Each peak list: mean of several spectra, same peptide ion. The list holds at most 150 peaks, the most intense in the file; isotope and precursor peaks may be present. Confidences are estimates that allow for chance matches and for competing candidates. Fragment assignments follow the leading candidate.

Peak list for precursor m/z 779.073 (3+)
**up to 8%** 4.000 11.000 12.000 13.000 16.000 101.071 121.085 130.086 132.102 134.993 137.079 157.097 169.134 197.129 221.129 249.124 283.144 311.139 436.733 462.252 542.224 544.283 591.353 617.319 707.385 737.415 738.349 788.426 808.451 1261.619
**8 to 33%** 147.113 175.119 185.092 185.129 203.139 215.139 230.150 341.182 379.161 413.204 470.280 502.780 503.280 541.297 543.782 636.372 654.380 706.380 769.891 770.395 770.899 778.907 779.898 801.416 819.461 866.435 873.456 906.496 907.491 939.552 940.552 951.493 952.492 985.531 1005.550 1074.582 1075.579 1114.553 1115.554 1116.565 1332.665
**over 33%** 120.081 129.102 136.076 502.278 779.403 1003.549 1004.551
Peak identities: y1 132.102 | y2 203.139 | y5 591.353 | y6 706.380 | y7 819.461 | y8 906.496 | y9 1003.549 | y9²⁺ 502.278 | y10 1074.582 | b2 249.124 | b8 788.426 | b9 951.493 | b10 1114.553 | b11 1261.619 | b12 1332.665 | y2-H2O 185.129 | y9-CH4SO 939.552 | y9-H2O 985.531 | y9-CH4SO²⁺ 470.280 | a2 221.129 | int(PS-CO) 157.097 | int(PV-CO) 169.134 | int(PS) 185.092 | int(PV) 197.129 | int(TK) 230.150 | int(YF-CO) 283.144 | int(YF) 311.139 | int(TGGY) 379.161 | int(PSLD) 413.204 | int(PSLDK) 541.297 | int(PSLDKL) 654.380 | F immonium 120.081 | Y immonium 136.076 | F immonium+i 121.085 | Y immonium+i 137.079 | y9²⁺+i 502.780 | y9²⁺+2i 503.280 | y6+i 707.385 | y8+i 907.491 | y9-CH4SO+i 940.552 | b9+i 952.492 | y9+i 1004.551 | y9+2i 1005.550 | y10+i 1075.579 | b10+i 1115.554 | b10+2i 1116.565
Candidate sequences:
1. FTKPVTGGYYFAPSLDKLM[Oxidation]AL	confident, 99%
Modified residues: oxidation on M19
Intensity explained: 68%
Cleavages seen: 12 of 20
Organism: Escherichia coli
Stretches of unproven order: F1-T2, K3-G8, K17-M19

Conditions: The material is from Escherichia coli. The fragmentation method was HCD.